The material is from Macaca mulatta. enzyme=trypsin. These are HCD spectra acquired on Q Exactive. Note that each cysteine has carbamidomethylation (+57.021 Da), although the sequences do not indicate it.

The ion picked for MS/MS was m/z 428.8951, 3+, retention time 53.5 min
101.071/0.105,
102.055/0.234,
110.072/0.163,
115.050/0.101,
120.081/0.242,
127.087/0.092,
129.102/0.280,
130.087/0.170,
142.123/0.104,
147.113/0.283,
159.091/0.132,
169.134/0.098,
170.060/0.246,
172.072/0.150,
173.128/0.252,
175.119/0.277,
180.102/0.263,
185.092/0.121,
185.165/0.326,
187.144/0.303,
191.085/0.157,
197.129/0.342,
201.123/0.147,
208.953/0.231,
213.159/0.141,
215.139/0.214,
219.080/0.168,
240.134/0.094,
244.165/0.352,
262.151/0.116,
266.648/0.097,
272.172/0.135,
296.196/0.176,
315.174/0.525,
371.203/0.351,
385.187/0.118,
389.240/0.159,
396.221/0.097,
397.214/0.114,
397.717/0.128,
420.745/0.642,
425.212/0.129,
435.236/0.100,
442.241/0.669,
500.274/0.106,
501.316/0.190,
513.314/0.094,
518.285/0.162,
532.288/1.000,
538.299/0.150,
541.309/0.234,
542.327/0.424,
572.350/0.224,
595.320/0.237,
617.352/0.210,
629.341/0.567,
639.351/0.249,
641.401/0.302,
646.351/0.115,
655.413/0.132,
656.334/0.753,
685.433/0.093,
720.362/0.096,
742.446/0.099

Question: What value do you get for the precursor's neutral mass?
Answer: Result 1283.663 Da; calc: (m/z − 1.00728) × 3.

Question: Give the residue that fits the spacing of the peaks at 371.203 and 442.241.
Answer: For a gap of 71.038, the match is alanine (A), with residue mass 71.037.

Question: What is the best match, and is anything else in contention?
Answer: RVDAVDPPYPR (very high, 99%)

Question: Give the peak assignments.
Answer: 175.119 -> y1 | 272.172 -> y2 | 435.236 -> y3 | 532.288 -> y4 | 266.648 -> y4++ | 629.341 -> y5 | 315.174 -> y5++ | 371.203 -> b3 | 442.241 -> b4 | 541.309 -> b5 | 656.334 -> b6 | 120.081 -> b2-NH3++ | 425.212 -> b4-NH3 | 262.151 -> b5-H2O++ | 513.314 -> a5

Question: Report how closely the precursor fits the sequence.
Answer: The m/z calculates to 428.8947, so the error is +1.0 ppm.

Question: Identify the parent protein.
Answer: Vitronectin (EGK_08321, G7NGJ1), residues 464 to 474 (not unique: other genes encoding it, 1).

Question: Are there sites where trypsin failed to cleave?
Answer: Number missed: 1, directly after R1.